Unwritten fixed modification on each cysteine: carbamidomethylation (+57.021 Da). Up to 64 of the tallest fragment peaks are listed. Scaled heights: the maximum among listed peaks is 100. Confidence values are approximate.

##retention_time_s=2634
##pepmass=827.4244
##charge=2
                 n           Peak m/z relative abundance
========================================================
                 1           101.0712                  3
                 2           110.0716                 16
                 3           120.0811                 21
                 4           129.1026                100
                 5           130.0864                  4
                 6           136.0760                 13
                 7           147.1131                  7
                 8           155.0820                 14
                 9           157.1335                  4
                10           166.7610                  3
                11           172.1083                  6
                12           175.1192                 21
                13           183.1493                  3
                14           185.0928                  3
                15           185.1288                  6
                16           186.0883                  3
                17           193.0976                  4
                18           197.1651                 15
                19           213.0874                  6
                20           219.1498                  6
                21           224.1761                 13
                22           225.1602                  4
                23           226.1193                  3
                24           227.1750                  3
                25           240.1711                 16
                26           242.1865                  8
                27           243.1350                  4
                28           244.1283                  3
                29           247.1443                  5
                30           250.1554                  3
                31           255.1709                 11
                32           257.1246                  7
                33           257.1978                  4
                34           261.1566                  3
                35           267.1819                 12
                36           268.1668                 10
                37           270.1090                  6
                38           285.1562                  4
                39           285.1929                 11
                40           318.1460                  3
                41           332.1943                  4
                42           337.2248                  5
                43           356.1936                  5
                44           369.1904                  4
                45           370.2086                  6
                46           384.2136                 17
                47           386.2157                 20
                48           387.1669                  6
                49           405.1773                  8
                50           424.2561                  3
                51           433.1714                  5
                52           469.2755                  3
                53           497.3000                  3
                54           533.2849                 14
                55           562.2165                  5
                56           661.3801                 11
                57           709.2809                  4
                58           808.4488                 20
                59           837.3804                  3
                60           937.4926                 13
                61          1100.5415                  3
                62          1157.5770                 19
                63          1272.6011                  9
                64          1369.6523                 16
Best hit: [Carbamyl]-KLPDGYEFKFPNR
Reliability: firm
Monoisotopic mass: 1652.8311 Da
Intensity explained: 41%
Backbone bonds with an ion: 10 of 12
Organism: Homo sapiens
Measured neutral mass: 1652.834 Da
Peak annotations: imm. F = 120.0811, imm. Y = 136.0760, b1 = 172.1083, y1 = 175.1192, a2 = 257.1978, b2-H2O = 267.1819, b2-NH3 = 268.1668, internal-PDG = 270.1090, b2 = 285.1929, y3-NH3 = 369.1904, y3 = 386.2157, internal-PDGY = 433.1714, y4 = 533.2849, internal-PDGYE = 562.2165, y5 = 661.3801, internal-PDGYEF = 709.2809, y6 = 808.4488, y7 = 937.4926, y9 = 1157.5770, y10 = 1272.6011, y11 = 1369.6523

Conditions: This sample is of Homo sapiens origin. Sample conditions: clinical group: histologically normal; time: adult; material: B cells; extract: basic reversed-phase peptide fractionation; method: basic reversed-phase fractionation, LTQ Orbitrap Velos; fraction: 22. Peptide fragmentation: HCD.